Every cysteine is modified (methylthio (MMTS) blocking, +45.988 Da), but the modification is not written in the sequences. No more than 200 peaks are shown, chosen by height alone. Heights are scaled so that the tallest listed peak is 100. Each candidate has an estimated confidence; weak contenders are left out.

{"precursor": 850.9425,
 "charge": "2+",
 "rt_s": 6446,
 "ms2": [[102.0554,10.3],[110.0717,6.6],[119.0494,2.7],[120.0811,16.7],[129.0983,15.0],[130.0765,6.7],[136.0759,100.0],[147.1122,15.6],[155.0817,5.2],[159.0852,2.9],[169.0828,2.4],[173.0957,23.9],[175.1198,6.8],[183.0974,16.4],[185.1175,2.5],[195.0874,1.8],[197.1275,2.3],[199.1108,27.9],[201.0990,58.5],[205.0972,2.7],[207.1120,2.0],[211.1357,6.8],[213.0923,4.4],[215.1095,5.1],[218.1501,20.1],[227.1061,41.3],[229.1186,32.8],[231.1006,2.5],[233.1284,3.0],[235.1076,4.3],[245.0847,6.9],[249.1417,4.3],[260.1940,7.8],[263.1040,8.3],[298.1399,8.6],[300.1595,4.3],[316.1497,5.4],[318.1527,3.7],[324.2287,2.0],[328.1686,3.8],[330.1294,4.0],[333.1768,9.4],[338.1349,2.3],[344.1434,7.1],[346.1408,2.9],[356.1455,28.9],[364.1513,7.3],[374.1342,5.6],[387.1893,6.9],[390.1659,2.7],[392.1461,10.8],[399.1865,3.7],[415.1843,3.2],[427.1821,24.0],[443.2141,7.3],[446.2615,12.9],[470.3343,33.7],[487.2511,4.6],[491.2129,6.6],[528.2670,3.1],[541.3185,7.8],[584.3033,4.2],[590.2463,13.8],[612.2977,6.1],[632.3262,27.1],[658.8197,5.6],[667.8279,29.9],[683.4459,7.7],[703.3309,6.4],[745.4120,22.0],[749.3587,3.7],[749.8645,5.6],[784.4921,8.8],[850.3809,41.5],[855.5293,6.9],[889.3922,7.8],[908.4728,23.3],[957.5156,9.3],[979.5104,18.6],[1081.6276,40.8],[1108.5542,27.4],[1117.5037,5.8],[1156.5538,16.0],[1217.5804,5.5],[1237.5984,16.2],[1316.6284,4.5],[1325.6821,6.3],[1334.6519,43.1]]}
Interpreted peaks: 1081.6276 is y11, 470.3343 is y4, 229.1186 is b2, 120.0811 is imm. F, 147.1122 is y1, 102.0554 is imm. E, 784.4921 is y8, 260.1940 is y2, 541.3185 is y11 2+, 683.4459 is y7, 855.5293 is y9, 491.2129 is b4, 1325.6821 is y13
Best candidate: VEFDEPEATGGVPILK (99%)
PTMs: none; Formula: C77H121N17O26; Calculated monoisotopic mass: 1699.8669 Da; Explained intensity: 18%; Bonds covered: 10 of 15; Protein match: Neural cell adhesion molecule 1 (NCAM1, P13590); Precursor neutral mass: 1699.870 Da

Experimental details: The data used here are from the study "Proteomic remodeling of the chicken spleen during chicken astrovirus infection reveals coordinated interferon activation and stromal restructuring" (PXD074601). organism=Gallus gallus. Recorded for this sample: strain: specific-pathogen-free White Leghorn; material: spleen; time: 4 days post-infection. The digesting enzyme was trypsin. Instrument used: Q Exactive.